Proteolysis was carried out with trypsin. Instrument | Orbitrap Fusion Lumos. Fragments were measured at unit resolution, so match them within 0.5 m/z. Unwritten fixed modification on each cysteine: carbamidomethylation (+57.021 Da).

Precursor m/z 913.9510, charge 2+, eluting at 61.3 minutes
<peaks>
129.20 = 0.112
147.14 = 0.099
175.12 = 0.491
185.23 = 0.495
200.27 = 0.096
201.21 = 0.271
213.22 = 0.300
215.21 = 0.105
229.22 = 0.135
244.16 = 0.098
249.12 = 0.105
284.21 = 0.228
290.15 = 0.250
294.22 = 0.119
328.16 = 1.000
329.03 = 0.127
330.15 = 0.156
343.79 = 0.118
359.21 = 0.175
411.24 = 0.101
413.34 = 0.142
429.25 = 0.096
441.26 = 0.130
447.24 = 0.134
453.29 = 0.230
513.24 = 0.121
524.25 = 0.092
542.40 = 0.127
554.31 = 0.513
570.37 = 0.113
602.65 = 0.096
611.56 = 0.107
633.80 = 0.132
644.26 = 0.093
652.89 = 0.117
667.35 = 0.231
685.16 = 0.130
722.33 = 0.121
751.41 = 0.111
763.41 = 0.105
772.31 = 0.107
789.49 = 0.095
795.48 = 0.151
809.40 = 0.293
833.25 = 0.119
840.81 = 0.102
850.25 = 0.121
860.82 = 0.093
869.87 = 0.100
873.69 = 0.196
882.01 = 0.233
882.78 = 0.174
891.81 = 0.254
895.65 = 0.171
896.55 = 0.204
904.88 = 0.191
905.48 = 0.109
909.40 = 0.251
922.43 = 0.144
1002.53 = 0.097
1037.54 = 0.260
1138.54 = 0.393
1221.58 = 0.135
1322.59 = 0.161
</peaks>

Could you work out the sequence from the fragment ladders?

For precursor m/z 913.9510 and charge 2+: neutral mass 1825.887 Da.

Stepping through the y ions from the C-terminus, beginning from water plus a proton (19.018):
y1 175.12: +156.10 = R
y2 290.15: +115.03 = D
y3 453.29: +163.14 = Y
y4 554.31: +101.02 = T
y5 667.35: +113.04 = L/I
y6 795.48: +128.13 = K/Q
y7 909.40: +113.92 = N
y8 1037.54: +128.14 = K/Q
y9 1138.54: +101.00 = T
Difference between MH+ and the last y ion: 688.35 = a stretch that the mass alone does not identify

With a proton (1.007) as the starting point, the b ladder from the N-terminus reads:
b2 213.22: +212.21 = a gap that may be D + P, or L/I + V (this step gives no order)
b3 328.16: +114.94 = D
b4 441.26: +113.10 = L/I
b5 542.40: +101.14 = T

Across the two ladders, b 542.40 to the complement of y 1138.54: 146.96 = a gap consistent with F, or M(+15.99)

So far the sequence reads {212.21}DLT{146.96}T(K/Q)N(K/Q)LTYDR, with masses in place of the unread parts. I and L are not distinguished.

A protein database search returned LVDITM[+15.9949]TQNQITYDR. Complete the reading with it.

Gap 212.21 -> LV (212.152)
Gap 146.96 -> M[+15.9949] (147.035)
Whole peptide: calculated 1825.888 Da, measured 1825.887.

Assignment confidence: 0.99
Annotated peaks:
m/z 175.12: y1
m/z 185.23: a2
m/z 213.22: b2
m/z 290.15: y2
m/z 328.16: b3
m/z 413.34: a4
m/z 441.26: b4
m/z 453.29: y3
m/z 524.25: b5-H2O
m/z 542.40: b5
m/z 554.31: y4
m/z 667.35: y5
m/z 772.31: b7-H2O
m/z 795.48: y6
m/z 904.88: parent-H2O^2
m/z 909.40: y7
m/z 1037.54: y8
m/z 1138.54: y9